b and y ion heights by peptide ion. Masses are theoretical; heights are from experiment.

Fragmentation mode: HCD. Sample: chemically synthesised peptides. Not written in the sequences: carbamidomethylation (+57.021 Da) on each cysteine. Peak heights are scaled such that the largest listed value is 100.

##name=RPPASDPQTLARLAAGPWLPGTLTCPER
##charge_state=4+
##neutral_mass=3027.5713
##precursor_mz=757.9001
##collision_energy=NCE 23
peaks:
1) 1143.583  1 y10
2) 1127.608  1 b22 2+
3) 1030.499  58 y9
4) 1000.047  99 b19 2+
5) 943.505  67 b18 2+
6) 933.446  8 y8
7) 876.424  4 y7
8) 850.466  1 b17 2+
9) 849.421  1 b8
10) 823.452  1 b24 3+
11) 802.430  26 y22 3+
12) 801.939  27 b16 2+
13) 775.377  6 y6
14) 773.428  12 b15 2+
15) 742.372  1 y13 2+
16) 737.910  8 b14 2+
17) 721.363  1 b7
18) 702.391  2 b13 2+
19) 667.034  4 b19 3+
20) 662.293  14 y5
21) 645.849  1 b12 2+
22) 629.339  5 b18 3+
23) 624.310  8 b6
24) 572.295  4 y10 2+
25) 567.799  1 b11 2+
26) 567.313  2 b17 3+
27) 561.245  6 y4
28) 534.962  3 b16 3+
29) 532.280  1 b10 2+
30) 515.753  100 y9 2+
31) 492.276  1 b14 3+
32) 475.738  1 b9 2+
33) 467.227  1 y8 2+
34) 425.214  1 b8 2+
35) 401.214  4 y3
36) 361.185  1 b7 2+
37) 254.161  1 b2
38) 175.119  2 y1

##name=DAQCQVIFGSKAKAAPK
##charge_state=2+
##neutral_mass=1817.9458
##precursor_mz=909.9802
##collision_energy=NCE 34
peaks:
1) 1216.741  16 y12
2) 1117.673  50 y11
3) 1004.589  57 y10
4) 857.520  51 y9
5) 815.372  16 b7
6) 788.401  13 b15 2+
7) 713.467  14 y7
8) 702.288  31 b6
9) 603.219  28 b5
10) 475.161  21 b4
11) 386.240  13 y4
12) 315.203  31 y3
13) 315.130  44 b3
14) 244.166  100 y2
15) 187.071  32 b2
16) 147.113  96 y1

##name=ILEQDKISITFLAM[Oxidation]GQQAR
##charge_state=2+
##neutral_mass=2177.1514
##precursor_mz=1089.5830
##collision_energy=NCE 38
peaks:
1) 1338.683  30 y12
2) 1138.567  30 y10
3) 1037.520  19 y9
4) 927.515  15 b8
5) 890.451  15 y8
6) 840.483  28 b7
7) 727.398  29 b6
8) 599.304  14 b5
9) 559.295  41 y5
10) 484.277  14 b4
11) 356.218  35 b3
12) 246.156  12 y2
13) 227.175  100 b2
14) 175.119  57 y1